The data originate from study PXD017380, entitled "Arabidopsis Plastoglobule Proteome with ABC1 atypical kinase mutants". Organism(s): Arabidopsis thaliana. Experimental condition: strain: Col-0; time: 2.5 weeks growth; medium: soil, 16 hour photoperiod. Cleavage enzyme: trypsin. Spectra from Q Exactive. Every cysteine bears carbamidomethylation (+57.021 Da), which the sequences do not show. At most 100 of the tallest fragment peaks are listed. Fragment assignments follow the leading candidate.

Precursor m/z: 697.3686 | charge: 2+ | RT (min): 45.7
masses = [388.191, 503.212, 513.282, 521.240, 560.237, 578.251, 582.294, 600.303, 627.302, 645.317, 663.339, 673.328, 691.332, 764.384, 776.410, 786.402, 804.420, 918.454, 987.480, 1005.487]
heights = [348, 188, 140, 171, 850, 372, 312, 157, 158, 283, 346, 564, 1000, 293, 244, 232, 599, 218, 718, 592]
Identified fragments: 388.191 b3-H2O, 503.212 b4-H2O, 560.237 b5-H2O, 578.251 b5, 663.339 a6, 673.328 b6-H2O, 691.332 b6, 786.402 b7-H2O, 804.420 b7, 918.454 b8, 987.480 b9-H2O, 1005.487 b9
Rank 1: EYIDGLLNSISVA [very likely, 90%]
Mods: none; Calculated monoisotopic mass: 1392.7137 Da